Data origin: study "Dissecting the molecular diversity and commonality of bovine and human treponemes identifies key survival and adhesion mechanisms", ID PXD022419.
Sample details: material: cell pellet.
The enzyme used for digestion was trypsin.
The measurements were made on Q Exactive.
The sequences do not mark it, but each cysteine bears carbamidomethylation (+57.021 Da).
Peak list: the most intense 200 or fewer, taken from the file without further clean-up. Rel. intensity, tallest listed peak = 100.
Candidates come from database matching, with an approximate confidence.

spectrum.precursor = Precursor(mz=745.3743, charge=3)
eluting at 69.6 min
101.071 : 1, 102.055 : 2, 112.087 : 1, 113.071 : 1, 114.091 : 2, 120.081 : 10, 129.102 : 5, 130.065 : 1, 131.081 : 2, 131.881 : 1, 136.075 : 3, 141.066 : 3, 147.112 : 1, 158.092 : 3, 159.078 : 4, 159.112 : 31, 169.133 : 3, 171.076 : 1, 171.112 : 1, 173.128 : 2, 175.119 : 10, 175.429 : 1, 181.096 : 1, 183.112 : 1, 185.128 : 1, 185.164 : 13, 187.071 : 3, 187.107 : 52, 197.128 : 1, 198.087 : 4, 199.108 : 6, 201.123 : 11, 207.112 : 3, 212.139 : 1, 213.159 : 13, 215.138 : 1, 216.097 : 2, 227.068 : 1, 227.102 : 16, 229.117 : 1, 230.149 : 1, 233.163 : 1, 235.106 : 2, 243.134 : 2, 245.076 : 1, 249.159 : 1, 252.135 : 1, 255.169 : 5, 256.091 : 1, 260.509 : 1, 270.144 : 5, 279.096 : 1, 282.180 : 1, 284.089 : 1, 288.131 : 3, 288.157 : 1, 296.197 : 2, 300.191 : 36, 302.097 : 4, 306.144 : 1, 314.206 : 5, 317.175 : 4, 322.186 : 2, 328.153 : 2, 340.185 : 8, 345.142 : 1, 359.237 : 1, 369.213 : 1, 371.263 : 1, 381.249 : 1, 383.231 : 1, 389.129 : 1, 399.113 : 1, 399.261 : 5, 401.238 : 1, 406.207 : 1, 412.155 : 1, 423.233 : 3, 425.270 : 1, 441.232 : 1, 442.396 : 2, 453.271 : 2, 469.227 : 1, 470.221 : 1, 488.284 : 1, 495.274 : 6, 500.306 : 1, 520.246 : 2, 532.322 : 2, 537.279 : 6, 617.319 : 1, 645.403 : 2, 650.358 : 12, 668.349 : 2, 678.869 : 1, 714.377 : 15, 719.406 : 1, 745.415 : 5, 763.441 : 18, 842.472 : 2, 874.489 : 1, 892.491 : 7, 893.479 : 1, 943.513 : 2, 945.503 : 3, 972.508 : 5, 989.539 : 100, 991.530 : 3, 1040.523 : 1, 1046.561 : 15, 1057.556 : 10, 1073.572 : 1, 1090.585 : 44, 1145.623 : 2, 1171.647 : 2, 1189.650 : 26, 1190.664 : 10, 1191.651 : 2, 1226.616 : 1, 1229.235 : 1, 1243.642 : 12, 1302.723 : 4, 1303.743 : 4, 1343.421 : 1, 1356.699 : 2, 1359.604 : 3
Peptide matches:
  ASGEDIASFLWNTKPEELAR [90%]
PTMs: none
Formula: C99H152N26O33
Calculated mass: 2233.1015 Da
Protein match: Malonyl CoA-acyl carrier protein transacylase (HMPREF9195_00452, A0AA87NUH3)
Peak assignments:
  175.12 y1
  359.24 y3
  488.28 y4
  617.32 y5
  714.38 y6
  842.47 y7
  943.51 y8
  1057.56 y9
  1243.64 y10
  1356.70 y11
  678.87 y11++
  945.50 y16++
  159.08 b2
  216.10 b3
  345.14 b4
  158.09 y1-NH3
  1040.52 y9-NH3
  1226.62 y10-NH3
  141.07 b2-H2O
  198.09 b3-H2O
  131.08 a2
  102.06 E immonium
  112.09 R-NH3 immonium
  120.08 F immonium
Likely co-fragmented peptide: SVIVTPEILNTFR, 2+, precursor 744.92. Ions: b2 187.11, b3 300.19, y2 322.19, b4 399.26, y3 423.23, b5 500.31, y4 537.28, y5 650.36, y6 763.44, y7 892.49, y8 989.54, y9 1090.59, y10 1189.65